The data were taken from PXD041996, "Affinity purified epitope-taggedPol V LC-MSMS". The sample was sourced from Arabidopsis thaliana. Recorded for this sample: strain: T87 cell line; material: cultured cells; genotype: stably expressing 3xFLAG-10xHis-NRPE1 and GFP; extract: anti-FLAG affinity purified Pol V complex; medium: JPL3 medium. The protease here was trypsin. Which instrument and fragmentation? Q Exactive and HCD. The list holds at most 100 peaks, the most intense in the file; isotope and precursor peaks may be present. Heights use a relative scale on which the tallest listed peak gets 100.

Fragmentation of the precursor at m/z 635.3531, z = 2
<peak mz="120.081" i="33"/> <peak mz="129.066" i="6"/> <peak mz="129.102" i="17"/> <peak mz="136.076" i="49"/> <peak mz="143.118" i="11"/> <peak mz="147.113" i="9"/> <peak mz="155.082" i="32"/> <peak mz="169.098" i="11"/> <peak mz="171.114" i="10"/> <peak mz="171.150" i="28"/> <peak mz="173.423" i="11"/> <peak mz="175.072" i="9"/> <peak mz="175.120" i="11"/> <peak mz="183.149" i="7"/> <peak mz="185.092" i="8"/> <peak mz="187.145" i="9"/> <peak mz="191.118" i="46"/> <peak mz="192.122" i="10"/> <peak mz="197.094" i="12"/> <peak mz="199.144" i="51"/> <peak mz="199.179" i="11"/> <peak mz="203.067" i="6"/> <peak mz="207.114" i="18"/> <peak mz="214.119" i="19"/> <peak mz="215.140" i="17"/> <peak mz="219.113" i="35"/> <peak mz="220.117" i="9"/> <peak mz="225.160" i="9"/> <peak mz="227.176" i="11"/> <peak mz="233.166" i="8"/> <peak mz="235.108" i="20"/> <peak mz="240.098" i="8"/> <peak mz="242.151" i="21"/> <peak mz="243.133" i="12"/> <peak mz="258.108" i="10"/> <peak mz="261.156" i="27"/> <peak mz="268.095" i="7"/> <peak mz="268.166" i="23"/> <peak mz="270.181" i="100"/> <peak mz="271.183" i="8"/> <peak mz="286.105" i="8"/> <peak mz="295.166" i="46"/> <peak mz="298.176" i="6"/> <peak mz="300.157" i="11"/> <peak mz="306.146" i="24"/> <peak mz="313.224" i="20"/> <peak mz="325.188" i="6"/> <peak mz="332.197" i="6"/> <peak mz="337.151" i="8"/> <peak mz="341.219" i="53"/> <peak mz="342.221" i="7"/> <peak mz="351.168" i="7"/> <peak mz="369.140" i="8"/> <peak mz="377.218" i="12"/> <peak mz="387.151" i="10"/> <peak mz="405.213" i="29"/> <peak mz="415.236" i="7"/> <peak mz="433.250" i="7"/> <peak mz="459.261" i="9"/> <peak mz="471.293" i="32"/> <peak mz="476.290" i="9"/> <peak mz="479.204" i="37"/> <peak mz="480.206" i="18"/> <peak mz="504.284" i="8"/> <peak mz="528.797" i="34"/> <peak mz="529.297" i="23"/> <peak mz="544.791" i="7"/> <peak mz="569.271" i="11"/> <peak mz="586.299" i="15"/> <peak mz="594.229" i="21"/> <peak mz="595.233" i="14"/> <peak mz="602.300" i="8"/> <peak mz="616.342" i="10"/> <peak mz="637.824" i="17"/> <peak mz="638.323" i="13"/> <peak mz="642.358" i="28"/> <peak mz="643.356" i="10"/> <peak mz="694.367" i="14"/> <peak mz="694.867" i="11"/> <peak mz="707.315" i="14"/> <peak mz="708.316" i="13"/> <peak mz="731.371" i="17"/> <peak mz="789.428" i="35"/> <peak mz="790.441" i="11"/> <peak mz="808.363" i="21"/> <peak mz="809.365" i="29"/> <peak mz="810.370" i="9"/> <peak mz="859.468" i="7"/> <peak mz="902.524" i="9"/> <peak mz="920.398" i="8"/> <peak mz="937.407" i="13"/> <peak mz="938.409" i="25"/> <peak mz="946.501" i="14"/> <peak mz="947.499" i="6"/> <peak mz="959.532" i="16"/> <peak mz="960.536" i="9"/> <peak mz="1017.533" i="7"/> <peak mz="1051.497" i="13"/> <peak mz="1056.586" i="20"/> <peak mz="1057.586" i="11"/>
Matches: {"VNPGLFGNPINK": "99%"}
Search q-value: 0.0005
Organism: Arabidopsis thaliana
Measured neutral mass: 1268.692 Da
Peak labels: 120.08 (imm(F)), 129.10 (y1-H2O), 147.11 (y1), 197.09 (b2-NH3), 214.12 (b2), 261.16 (y2), 351.17 (b4-NH3), 471.29 (y4), 528.80 (y10(2+)), 529.30 (y10(2+) isotope), 642.36 (y6), 789.43 (y7), 959.53 (y9), 960.54 (y9 isotope), 1056.59 (y10), 1057.59 (y10 isotope)